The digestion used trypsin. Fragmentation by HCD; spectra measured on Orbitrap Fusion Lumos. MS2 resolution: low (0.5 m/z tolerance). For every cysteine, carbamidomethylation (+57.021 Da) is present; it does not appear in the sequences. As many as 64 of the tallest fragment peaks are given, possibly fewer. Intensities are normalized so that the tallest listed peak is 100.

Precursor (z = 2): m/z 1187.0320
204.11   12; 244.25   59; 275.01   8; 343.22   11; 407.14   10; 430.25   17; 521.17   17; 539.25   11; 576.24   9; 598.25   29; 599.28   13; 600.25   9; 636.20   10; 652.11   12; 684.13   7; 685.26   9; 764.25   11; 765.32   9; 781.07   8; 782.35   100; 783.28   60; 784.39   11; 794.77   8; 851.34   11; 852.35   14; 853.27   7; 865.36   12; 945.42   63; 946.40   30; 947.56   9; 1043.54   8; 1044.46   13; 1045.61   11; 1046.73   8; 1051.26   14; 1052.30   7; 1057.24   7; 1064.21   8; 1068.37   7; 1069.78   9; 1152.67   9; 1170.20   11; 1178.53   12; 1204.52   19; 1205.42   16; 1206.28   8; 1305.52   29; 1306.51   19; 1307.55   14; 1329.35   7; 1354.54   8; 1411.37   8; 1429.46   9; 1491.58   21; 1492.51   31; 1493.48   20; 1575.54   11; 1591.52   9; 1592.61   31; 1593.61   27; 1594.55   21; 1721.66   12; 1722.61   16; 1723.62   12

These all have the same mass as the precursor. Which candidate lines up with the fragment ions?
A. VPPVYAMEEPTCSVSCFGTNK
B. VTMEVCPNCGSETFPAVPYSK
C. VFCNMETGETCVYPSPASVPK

(C)
Matched b and y ions: 0 for A, 0 for B and 21 for C.

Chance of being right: 99%
Interpreted peaks: 782.35: y8+, 945.42: y9+, 783.28: y8+ 13C, 244.25: y2+, 1592.61: y15+, 946.40: y9+ 13C, 598.25: y6+, 1305.52: y12+, 1593.61: y15+ 13C, 1491.58: y14+, 1204.52: y11+, 1306.51: y12+ 13C, 430.25: y4+, 521.17: b4+, 1205.42: y11+ 13C, 1051.26: b9-NH3+, 852.35: y16-H2O++, 599.28: y6+ 13C, 1044.46: y10+, 652.11: b5+, 1721.66: y16+, 865.36: b7-NH3+, 764.25: b6-NH3+ or y8-H2O+, 1045.61: y10+ 13C, 343.22: y3+, 407.14: b3+, 685.26: y7+, 1591.52: b13+, 1411.37: b12-NH3+, 1064.21: y19++, 781.07: b6+, 1068.37: b9+, 1329.35: b11+, 1052.30: b9-NH3+ 13C